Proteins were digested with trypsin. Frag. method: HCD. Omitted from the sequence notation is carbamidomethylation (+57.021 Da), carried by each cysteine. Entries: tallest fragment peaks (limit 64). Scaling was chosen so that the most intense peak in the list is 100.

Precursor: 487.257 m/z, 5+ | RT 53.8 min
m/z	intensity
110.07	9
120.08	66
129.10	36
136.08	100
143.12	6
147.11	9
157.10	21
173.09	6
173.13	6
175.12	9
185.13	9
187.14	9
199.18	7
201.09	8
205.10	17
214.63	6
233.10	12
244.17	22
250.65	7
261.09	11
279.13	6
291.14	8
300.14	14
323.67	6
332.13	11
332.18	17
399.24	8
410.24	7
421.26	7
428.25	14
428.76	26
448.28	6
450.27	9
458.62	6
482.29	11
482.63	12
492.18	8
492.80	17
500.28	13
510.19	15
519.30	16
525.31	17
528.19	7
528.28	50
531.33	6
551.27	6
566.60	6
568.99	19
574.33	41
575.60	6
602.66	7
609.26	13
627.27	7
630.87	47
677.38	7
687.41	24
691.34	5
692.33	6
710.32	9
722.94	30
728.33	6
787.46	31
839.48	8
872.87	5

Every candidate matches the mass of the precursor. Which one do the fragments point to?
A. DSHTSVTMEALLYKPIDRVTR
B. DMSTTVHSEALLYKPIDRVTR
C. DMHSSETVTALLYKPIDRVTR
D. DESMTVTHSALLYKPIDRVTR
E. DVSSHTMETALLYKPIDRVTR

Best fit: A
b and y ion matches: 16 for A, 12 for B, 10 for C, 10 for D and 12 for E.

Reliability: 99%
Assignments:
136.08,Imm-Y
630.87,y10++
574.33,y9++
787.46,y13++
722.94,y12++
428.76,y7++
687.41,y11++
568.99,y14+++
492.80,y8++
525.31,y13+++
205.10,int TM-CO
510.19,b5-H2O
609.26,b6-H2O
233.10,int TM
332.13,int MEA
482.29,y12+++
261.09,int ME
110.07,Imm-H
175.12,y1
710.32,b7-H2O
185.13,int AL
201.09,int EA
839.48,y7-NH3
627.27,b6
602.66,y15+++
728.33,b7
173.09,int EA-CO
531.33,y4
458.62,y11+++